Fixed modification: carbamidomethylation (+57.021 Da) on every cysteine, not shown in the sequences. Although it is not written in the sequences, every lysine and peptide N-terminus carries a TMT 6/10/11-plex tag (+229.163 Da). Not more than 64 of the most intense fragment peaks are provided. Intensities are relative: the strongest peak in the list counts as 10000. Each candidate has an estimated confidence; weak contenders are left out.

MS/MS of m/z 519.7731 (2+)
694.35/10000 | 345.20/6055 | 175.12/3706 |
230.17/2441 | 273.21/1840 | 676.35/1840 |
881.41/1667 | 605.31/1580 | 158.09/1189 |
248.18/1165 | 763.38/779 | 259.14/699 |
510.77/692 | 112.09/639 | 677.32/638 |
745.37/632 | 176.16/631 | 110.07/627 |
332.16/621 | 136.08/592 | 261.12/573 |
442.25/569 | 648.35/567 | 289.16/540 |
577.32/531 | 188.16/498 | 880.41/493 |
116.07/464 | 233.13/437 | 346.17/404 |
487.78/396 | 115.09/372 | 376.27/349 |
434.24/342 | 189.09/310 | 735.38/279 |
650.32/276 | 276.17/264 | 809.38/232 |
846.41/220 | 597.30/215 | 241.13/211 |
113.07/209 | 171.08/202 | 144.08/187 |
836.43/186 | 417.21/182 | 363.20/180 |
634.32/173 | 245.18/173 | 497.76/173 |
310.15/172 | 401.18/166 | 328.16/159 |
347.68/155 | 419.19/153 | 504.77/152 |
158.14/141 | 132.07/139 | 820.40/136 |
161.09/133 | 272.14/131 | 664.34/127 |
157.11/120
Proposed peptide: DPYASTR - near certain, 99%
Monoisotopic mass: 1037.5345 Da
Precursor mass error: -2.7 ppm
Bond coverage: 6 of 6
Source protein: Alpha-1,3-glucosyltransferase (NEMVEDRAFT_v1g160874, A7RNB8)
Position in protein: 90-96
Precursor neutral mass: 1037.532 Da
Residues the ladder does not order: none
Fragment assignments:
| m/z | ion |
|---|---|
| 175.12 | y1 |
| 276.17 | y2 |
| 363.20 | y3 |
| 434.24 | y4 |
| 597.30 | y5 |
| 694.35 | y6 |
| 347.68 | y6++ |
| 345.20 | b1 |
| 442.25 | b2 |
| 605.31 | b3 |
| 676.35 | b4 |
| 763.38 | b5 |
| 157.11 | y1-H2O |
| 158.09 | y1-NH3 |
| 259.14 | y2-NH3 |
| 346.17 | y3-NH3 |
| 417.21 | y4-NH3 |
| 677.32 | y6-NH3 |
| 745.37 | b5-H2O |
| 846.41 | b6-H2O |
| 577.32 | a3 |
| 648.35 | a4 |
| 735.38 | a5 |
| 510.77 | parent-H2O++ |
| 161.09 | internal ST-CO |
| 171.08 | internal ST-H2O |
| 189.09 | internal ST |
| 233.13 | internal PY-CO |
| 261.12 | internal PY |
| 332.16 | internal PYA |
| 419.19 | internal PYAS |
| 112.09 | immonium R-NH3 |
| 136.08 | immonium Y |
| 230.17 | tag ion |

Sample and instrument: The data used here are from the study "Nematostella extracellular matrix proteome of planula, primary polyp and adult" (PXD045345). organism=Nematostella vectensis. The sample: material: decellularized mesoglea (extracellular matrix). Protease used: trypsin. The instrument was Q Exactive.